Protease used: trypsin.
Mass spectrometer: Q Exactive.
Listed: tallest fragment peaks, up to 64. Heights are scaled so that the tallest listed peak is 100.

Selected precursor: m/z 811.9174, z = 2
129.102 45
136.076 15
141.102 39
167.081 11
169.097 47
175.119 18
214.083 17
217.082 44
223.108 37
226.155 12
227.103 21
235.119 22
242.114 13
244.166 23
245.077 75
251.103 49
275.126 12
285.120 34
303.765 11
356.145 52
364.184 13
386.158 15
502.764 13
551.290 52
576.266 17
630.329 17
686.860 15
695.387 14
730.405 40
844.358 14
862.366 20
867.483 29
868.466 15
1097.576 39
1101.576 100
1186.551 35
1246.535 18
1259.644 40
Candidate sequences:
1. SYLSAPHHAELLER (confidence 99%)
Modified residues: none; Chemical formula: C72H111N21O22; Precursor mass error: -0.6 ppm; Bond coverage: 6 of 13; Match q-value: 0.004; Observed mass: 1621.820 Da; Residues whose order the peaks leave open: S1-Y2, S4-A5, A9-E13
Identified fragments:
mz,ion
175.119,y1
730.405,y6
502.764,y8 2+
1101.576,y9
551.290,y9 2+
1259.644,y11
630.329,y11 2+
686.860,y12 2+
251.103,b2
364.184,b3
223.108,a2
136.076,immonium Y